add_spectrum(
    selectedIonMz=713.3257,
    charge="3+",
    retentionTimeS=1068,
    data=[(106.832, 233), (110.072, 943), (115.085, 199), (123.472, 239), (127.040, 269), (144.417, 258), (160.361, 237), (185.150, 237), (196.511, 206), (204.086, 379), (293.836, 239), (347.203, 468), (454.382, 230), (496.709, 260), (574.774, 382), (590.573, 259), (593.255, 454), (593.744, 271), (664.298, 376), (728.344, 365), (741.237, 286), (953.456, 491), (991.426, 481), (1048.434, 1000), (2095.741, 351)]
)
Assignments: 1048.434 is y11; 110.072 is H immonium; 953.456 is b8; 991.426 is y10; 347.203 is y3; 593.255 is y12(2+); 728.344 is b6
Proposed peptide: TC(cam)NRPVPQHGGPSC(cam)AGDATR
Confidence: 90%
Competing matches: nothing close
Modified residues: carbamidomethylation on C2 and carbamidomethylation on C14
Elemental formula: C84H136N32O30S2
Precursor error: +0.5 ppm
Backbone bonds with an ion: 5 of 19

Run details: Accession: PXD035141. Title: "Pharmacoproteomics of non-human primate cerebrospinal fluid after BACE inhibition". Sampled organism(s): Macaca mulatta. CSF (50 µL) digested with LysC and trypsin by FASP, desalted on C18 STAGE tips. 1 µg peptides on EASY-nLC 1000, 50 cm C18 column, 270 min gradient, Q Exactive, top 10 fragmentation, label-free quantification. Sample details: material: cerebrospinal fluid. Digestion: trypsin. Fragmentation by HCD; spectra measured on Q Exactive.